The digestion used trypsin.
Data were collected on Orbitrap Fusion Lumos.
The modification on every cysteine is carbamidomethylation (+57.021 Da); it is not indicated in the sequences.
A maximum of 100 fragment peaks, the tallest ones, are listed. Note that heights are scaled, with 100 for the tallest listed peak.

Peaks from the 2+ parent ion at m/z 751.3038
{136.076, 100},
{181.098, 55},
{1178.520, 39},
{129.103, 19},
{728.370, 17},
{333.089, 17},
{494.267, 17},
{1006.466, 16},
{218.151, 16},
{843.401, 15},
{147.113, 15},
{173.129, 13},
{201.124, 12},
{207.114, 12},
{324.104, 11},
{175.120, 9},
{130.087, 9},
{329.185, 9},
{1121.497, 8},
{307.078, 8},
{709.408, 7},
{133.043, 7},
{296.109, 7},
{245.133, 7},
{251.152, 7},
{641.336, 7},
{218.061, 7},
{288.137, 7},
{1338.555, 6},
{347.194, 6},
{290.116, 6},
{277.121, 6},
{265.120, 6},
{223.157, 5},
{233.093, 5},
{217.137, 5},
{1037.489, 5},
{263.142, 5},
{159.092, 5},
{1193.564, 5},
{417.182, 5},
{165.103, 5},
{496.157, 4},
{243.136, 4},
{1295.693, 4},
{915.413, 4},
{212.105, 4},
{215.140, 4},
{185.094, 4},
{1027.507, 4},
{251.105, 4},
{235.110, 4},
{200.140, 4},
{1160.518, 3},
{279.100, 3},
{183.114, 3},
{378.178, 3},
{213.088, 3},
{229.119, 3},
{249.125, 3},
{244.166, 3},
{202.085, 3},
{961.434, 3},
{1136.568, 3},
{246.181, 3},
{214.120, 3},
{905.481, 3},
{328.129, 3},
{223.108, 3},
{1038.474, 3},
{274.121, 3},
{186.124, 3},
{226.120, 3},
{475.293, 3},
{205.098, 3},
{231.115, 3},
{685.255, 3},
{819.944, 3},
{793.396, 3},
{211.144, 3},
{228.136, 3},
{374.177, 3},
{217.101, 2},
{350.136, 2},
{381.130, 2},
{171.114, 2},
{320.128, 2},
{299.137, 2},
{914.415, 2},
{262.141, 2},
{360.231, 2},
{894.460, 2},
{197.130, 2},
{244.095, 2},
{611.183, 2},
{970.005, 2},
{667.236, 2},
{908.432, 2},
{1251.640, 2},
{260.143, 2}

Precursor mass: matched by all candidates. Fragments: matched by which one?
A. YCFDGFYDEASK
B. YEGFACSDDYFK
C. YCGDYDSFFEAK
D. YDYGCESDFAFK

Option C, YCGDYDSFFEAK. b and y ions matched in the spectrum: 4 for A, 3 for B, 13 for C and 4 for D.

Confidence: near certain
Peaks accounted for: 136.08 (imm Y); 1178.52 (y10); 129.10 (y1-H2O); 728.37 (y6); 333.09 (int. CGD); 494.27 (y4); 1006.47 (y8); 218.15 (y2); 843.40 (y7); 147.11 (y1); 201.12 (y2-NH3); 207.11 (int. SF-CO); 324.10 (b2); 130.09 (y1-NH3); 329.19 (y3-H2O); 1121.50 (y9); 133.04 (imm C(cam)); 296.11 (a2); 641.34 (y5); 218.06 (int. CG); 1338.56 (y11); 347.19 (y3); 277.12 (int. FE); 496.16 (b4); 251.11 (int. DY-CO); 235.11 (int. SF); 200.14 (y2-H2O); 1160.52 (y10-H2O); 279.10 (int. DY); 249.13 (int. FE-CO); 217.10 (int. SF-H2O); 350.14 (int. DSF); 381.13 (b3)